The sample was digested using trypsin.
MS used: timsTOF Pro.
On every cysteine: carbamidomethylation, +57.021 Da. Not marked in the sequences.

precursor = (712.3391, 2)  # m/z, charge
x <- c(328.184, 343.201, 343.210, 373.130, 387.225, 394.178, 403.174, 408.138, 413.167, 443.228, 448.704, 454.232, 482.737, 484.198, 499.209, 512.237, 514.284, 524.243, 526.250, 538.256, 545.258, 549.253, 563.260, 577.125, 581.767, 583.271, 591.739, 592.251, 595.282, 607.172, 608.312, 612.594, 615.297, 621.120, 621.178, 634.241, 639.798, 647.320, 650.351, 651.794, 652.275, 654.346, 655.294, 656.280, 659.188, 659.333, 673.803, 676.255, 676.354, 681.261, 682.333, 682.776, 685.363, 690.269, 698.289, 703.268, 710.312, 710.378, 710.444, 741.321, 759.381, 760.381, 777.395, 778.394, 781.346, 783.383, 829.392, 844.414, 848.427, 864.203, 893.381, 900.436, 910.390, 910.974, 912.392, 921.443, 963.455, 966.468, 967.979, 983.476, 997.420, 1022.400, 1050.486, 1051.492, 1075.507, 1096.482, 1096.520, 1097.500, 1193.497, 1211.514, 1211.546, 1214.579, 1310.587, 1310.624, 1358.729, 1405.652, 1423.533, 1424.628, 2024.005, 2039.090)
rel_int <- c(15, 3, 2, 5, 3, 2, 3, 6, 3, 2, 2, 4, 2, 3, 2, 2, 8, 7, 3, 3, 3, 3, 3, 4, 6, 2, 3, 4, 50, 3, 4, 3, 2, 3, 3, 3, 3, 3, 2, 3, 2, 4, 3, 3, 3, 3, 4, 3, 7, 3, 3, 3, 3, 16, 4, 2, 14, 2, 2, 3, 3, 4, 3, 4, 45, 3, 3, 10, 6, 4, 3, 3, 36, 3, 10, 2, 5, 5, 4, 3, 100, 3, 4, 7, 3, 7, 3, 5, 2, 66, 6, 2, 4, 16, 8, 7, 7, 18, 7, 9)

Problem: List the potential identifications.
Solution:
  IVDVSEADAGEYR (99%)

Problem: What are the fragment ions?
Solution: b(3) (328.184), y(9)^2 (499.209), b(5) (514.284), y(4) (524.243), y(5) (595.282), y(6) (710.312), y(7) (781.346), b(8) (829.392), b(9) (900.436), y(8) (910.390), y(9) (997.420), y(10) (1096.482), y(11)-H2O (1193.497), y(11) (1211.514), y(12) (1310.587)